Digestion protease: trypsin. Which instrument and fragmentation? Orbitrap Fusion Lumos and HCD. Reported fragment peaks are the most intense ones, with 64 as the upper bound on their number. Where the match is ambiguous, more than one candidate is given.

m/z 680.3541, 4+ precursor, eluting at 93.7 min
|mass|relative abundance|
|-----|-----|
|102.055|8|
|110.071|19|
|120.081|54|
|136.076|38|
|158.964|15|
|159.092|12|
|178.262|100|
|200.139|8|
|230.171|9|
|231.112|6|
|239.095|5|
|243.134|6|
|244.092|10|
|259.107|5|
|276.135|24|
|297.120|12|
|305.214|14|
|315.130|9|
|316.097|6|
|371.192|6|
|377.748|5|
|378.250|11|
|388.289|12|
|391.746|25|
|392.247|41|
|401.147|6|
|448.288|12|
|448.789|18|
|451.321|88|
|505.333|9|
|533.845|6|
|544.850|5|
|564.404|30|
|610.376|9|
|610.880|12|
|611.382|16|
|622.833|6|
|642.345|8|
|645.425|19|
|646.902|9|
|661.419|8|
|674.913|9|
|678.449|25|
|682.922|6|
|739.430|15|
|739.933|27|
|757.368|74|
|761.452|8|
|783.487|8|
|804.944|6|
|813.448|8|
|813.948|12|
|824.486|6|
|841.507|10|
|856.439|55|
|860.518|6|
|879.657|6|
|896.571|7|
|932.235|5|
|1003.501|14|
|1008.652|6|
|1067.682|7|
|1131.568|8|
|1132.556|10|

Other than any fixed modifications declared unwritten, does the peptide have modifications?
Yes, it carries a TMTpro tag on the N-terminus and a TMTpro tag on K18.

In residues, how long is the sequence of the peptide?
Number of residues: 18.

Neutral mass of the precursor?
The value is 2717.387 Da, the product of (m/z − 1.00728) and 4.

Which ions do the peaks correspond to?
{"451.321": "y1", "757.368": "b4", "856.439": "b5", "120.081": "imm(F)", "392.247": "b1", "136.076": "imm(Y)", "564.404": "y2", "678.449": "y3", "276.135": "int FQ", "305.214": "whole tag", "1003.501": "b6", "244.092": "int DGA", "841.507": "y4", "642.345": "b3", "661.419": "y3-NH3", "102.055": "imm(E)", "1131.568": "b7", "243.134": "int LE", "824.486": "y4-NH3", "371.192": "int QLE"}

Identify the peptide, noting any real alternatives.
(tmtpro)-SSYDVFQLEFNDGAYNIK(tmtpro)
Assignment confidence: 0.99

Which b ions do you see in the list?
b1, b3, b4, b5, b6 and b7.